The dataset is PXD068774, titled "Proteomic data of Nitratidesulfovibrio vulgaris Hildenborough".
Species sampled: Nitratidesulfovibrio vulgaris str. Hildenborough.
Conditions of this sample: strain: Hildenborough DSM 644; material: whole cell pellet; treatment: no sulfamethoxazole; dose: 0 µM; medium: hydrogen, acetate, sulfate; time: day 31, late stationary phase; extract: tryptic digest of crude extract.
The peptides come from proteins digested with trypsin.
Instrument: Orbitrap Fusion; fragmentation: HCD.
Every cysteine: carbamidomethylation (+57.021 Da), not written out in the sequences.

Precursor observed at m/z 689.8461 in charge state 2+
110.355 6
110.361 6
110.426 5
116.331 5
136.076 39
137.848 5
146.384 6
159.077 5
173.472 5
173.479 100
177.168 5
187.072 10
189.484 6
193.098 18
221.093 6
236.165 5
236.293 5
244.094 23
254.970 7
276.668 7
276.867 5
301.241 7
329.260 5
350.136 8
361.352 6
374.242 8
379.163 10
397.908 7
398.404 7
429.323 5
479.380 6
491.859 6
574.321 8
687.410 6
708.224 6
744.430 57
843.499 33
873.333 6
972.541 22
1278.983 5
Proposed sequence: DAGYEVGLAENLK
Confidence in the match: 99%
Precursor error: +0.0 ppm
Explained intensity: 49%
Protein: Transcriptional regulatory protein (DVU_1063, Q72D66)
Location: 26-38
Precursor neutral mass: 1377.678 Da
Order not shown by the fragments: D1-A2, A9-E10, N11-K13
Peak identities:
744.43,y(7)+
136.08,Imm-Y
843.50,y(8)+
244.09,b(3)+
972.54,y(9)+
193.10,int(GY-CO)
187.07,b(2)+
374.24,y(3)+
350.14,int(GYE)
574.32,y(5)+
687.41,y(6)+
221.09,int(GY)
159.08,a(2)+